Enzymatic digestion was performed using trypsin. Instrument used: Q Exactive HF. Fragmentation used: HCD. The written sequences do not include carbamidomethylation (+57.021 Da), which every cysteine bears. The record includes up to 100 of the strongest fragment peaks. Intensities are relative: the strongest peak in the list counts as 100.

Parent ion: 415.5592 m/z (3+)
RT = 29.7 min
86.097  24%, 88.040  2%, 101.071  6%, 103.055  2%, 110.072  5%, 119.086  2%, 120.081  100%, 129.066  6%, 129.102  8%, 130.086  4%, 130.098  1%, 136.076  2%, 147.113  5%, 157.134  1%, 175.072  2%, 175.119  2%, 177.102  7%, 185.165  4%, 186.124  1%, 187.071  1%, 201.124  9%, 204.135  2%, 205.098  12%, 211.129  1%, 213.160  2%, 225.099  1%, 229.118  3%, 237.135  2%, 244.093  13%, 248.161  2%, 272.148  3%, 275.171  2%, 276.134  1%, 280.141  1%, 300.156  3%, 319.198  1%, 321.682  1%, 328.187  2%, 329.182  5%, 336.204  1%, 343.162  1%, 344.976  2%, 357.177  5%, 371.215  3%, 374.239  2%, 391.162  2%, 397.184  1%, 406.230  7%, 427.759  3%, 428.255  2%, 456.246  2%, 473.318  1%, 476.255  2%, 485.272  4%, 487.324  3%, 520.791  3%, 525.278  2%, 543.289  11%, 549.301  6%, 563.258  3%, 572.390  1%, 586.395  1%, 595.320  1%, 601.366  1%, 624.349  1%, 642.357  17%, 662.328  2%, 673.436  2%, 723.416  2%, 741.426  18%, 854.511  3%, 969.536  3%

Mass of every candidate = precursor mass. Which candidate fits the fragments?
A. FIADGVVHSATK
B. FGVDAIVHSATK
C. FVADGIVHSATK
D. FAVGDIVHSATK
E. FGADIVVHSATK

E, peptide FGADIVVHSATK.

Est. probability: 0.99
Marked peaks: immonium L/I 86.097 | immonium D 88.040 | GA-CO internal 101.071 | immonium H 110.072 | immonium F 120.081 | GA internal 129.066 | y1-H2O 129.102 | y1-NH3 130.086 | y1 147.113 | a2 177.102 | IV-CO internal 185.165 | AD internal 187.071 | DI-CO internal 201.124 | b2 205.098 | IV internal 213.160 | HS internal 225.099 | DI internal 229.118 | VH internal 237.135 | GAD internal 244.093 | y2 248.161 | y5 2+ 272.148 | b3 276.134 | ADI internal 300.156 | y3 319.198 | y6 2+ 321.682 | DIV internal 328.187 | VVH internal 336.204 | GADI internal 357.177 | y7 2+ 371.215 | b4 391.162 | HSAT internal 397.184 | y4 406.230 | y8 2+ 427.759 | y9 2+ 485.272 | y10 2+ 520.791 | y5-H2O 525.278 | y5 543.289 | y11 2+ 549.301 | y6-H2O 624.349 | y6 642.357 | y7-H2O 723.416 | y7 741.426 | y8 854.511 | y9 969.536